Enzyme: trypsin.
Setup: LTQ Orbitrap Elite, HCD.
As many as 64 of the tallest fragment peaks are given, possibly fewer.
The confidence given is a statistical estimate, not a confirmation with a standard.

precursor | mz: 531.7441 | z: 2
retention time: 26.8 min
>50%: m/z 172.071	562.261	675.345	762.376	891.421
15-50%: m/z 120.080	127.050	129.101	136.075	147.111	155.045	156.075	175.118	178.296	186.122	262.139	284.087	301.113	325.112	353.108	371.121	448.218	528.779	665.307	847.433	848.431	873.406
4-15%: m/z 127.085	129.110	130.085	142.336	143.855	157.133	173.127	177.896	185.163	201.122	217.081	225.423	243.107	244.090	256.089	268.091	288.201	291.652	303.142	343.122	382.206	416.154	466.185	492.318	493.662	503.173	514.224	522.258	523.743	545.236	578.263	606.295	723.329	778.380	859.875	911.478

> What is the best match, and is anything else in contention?
GNESINWDK - 0.99

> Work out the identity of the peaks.
ion	m/z
y(6)	762.38
y(4)	562.26
y(5)	675.35
b(2)	172.07
y(7)	891.42
y(2)	262.14
b(2)-NH3	155.05
y(3)	448.22
y(1)	147.11
b(3)-NH3	284.09
y(1)-H2O	129.10
y(7)-H2O	873.41
b(4)-NH3	371.12
b(3)	301.11
int SI	201.12
y(1)-NH3	130.09
int NE	244.09
int NWD	416.15
y(4)-NH3	545.24
int ES	217.08
int SI-CO	173.13